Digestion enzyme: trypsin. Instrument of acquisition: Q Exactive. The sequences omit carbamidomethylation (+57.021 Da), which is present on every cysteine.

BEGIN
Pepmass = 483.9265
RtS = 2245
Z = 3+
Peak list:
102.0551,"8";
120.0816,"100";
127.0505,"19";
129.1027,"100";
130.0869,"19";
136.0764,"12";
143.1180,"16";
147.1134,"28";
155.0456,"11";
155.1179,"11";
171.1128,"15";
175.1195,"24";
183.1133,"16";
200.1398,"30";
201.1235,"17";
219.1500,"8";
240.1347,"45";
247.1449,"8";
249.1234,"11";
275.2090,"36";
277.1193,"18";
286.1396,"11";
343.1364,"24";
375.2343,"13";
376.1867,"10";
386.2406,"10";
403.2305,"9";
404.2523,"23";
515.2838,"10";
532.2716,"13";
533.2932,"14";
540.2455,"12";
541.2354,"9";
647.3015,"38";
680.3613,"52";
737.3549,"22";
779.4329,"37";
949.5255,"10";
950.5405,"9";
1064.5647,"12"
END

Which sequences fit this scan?
IGNTDGLVFEEKK
Est. probability: 0.99
Also possible: n/a

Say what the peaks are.
102.0551,E immonium
120.0816,F immonium
129.1027,y1-H2O
130.0869,y1-NH3
143.1180,a2
147.1134,y1
171.1128,b2
219.1500,VF-CO internal
247.1449,VF internal
249.1234,FE-CO internal
275.2090,y2
277.1193,FE internal
286.1396,DGL internal
376.1867,VFE internal
386.2406,y3-H2O
404.2523,y3
515.2838,y4-H2O
533.2932,y4
540.2455,b6-H2O
541.2354,b6-NH3
680.3613,y5
779.4329,y6
949.5255,y8
1064.5647,y9

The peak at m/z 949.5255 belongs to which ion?
m/z 949.5255 is labelled y8, which refers to the last 8 residues (GLVFEEKK), charge 1+.

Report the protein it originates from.
Cupin domain-containing protein (TPHV1_30074, A0A0B7GU35, Treponema phagedenis), residues 7 to 19 (not unique: other genes encoding it, 1).